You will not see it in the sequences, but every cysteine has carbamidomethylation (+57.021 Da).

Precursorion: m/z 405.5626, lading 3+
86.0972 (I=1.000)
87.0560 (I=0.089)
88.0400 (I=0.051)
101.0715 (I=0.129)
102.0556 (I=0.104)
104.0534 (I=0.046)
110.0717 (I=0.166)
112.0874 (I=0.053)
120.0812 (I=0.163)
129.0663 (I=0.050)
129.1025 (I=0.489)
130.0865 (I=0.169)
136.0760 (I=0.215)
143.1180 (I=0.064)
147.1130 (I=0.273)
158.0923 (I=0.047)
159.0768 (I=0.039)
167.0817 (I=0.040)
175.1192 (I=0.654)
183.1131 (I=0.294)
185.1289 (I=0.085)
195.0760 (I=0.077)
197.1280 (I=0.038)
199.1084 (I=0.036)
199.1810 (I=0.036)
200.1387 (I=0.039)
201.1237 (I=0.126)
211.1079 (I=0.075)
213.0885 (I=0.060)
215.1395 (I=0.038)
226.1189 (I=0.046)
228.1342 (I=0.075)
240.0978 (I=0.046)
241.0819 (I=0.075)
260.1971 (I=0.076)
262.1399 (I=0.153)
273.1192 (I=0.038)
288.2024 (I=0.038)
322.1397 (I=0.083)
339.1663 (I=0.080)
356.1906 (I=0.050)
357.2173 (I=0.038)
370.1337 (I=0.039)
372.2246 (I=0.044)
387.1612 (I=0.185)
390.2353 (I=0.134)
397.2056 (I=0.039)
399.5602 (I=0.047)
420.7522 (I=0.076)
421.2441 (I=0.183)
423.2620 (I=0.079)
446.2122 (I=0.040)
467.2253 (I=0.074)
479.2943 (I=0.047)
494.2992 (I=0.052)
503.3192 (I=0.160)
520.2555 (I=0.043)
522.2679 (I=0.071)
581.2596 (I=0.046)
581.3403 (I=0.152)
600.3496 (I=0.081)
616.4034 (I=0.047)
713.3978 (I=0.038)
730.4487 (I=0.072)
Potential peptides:
* QEVQNLIKDK (prob. 99%)
Calculated monoisotopic mass: 1213.6667 Da; Precursor mass error: -0.6 ppm; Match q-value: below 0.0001; Protein match: Dihydropyrimidinase-related protein 3 (DPYSL3, Q14195); Residues: 150-159; Neutral mass: 1213.666 Da
Annotated peaks: 147.1130 [y1], 262.1399 [y2], 390.2353 [y3], 503.3192 [y4], 616.4034 [y5], 730.4487 [y6], 479.2943 [y8++], 129.1025 [y1-H2O], 130.0865 [y1-NH3], 372.2246 [y3-H2O], 357.2173 [y6-NH3++], 420.7522 [y7-H2O++], 421.2441 [y7-NH3++], 240.0978 [b2-H2O], 241.0819 [b2-NH3], 339.1663 [b3-H2O], 467.2253 [b4-H2O], 101.0715 [a1], 399.5602 [p-H2O+++], 356.1906 [internal-QNL], 86.0972 [imm. L/I], 87.0560 [imm. N], 88.0400 [imm. D], 102.0556 [imm. E]

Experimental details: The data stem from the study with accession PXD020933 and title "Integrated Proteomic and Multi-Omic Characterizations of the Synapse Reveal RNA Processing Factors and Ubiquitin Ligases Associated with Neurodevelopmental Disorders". The study covers Homo sapiens and Mus musculus. Conditions of this sample: strain: hiPSC-derived induced neurons; material: induced neurons; time: 3 weeks; extract: postsynaptic density fraction. Digestion: trypsin. MS/MS on Q Exactive, fragmentation by HCD.